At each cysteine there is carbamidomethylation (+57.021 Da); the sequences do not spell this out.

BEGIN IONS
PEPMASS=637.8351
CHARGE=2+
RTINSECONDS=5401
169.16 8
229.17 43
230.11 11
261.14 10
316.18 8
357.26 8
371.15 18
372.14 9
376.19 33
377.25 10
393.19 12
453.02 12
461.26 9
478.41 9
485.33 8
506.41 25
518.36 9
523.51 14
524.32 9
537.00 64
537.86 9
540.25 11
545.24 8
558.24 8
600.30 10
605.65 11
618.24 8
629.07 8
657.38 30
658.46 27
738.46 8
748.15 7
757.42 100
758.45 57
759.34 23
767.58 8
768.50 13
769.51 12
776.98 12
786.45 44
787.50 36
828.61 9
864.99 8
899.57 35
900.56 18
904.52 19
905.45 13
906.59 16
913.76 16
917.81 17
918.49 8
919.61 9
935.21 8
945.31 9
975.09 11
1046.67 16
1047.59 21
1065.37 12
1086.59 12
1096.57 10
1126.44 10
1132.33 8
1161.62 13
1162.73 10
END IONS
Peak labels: 357.26 -> y3 +KPL | 485.33 -> y4 +Q | 786.45 -> y7 +EGD | 899.57 -> y8 +L | 1046.67 -> y9 +F | 1161.62 -> y10 +D | 376.19 -> b3 +LDF | 618.24 -> b5 +LE | 918.49 -> b8 +GDQ | 461.26 -> a4 | 229.17 -> y2 or b2 | 600.30 -> y5 or b5-H2O | 657.38 -> y6 or b6-H2O | 629.07 -> parent-H2O^2+ | 377.25 -> b3 13C | 900.56 -> y8 13C | 1162.73 -> y10 13C
Plausible peptides:
1. LDFLEGDQKPL (confident)
Chemical formula: C58H91N13O19
Theoretical neutral mass: 1273.6554 Da
Share of listed intensity explained: 29%
Bonds covered: 7 of 10
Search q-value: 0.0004
Cleavage: one end was not made by the enzyme
Order not shown by the fragments: G6-D7, K9-L11

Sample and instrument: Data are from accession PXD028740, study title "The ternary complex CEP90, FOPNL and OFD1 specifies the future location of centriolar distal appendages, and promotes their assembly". Sample species: Homo sapiens. Experimental condition: strain: HEK293 Flp-In T-REx; material: centrosome-nucleus complexes; extract: streptavidin pull-down (BioID). The protease used was trypsin. Recorded with CID fragmentation (instrument: Orbitrap Fusion). Expect fragment mass errors of up to 0.5 m/z.